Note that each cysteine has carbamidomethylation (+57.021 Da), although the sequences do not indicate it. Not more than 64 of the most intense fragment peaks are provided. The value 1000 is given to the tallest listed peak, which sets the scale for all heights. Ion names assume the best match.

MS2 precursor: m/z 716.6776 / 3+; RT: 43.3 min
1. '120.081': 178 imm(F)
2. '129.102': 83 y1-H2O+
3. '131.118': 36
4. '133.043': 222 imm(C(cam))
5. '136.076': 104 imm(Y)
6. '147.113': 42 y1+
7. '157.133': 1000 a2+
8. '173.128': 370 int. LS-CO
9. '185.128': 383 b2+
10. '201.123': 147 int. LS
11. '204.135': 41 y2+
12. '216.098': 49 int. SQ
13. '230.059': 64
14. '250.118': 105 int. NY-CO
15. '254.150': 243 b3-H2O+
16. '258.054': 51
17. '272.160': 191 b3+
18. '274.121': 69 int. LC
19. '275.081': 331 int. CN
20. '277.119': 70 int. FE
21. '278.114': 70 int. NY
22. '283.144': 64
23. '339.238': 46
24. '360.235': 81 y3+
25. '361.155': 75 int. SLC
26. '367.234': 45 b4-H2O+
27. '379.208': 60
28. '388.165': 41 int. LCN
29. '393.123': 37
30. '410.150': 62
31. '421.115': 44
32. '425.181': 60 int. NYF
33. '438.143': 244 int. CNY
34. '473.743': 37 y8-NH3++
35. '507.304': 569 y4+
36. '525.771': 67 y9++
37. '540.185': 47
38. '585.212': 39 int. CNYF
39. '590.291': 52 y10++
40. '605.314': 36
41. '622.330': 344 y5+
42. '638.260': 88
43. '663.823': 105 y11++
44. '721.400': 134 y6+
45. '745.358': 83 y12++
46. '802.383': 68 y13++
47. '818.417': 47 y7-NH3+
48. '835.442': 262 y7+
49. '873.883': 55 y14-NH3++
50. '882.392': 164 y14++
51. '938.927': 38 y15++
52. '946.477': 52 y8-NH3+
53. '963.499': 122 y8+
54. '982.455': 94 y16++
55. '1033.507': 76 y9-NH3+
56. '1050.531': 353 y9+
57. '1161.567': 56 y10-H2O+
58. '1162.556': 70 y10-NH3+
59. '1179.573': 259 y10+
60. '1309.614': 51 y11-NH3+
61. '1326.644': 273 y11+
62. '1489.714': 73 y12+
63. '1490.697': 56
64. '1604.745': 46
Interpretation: ALSLCNYFESQNVDFRGK 99%
Mods: only the fixed ones
Calculated mass: 2147.0106 Da
Precursor error: +0.2 ppm

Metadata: Sample details: run type: standard. Fragment ions were generated by HCD. Material: synthetic peptides.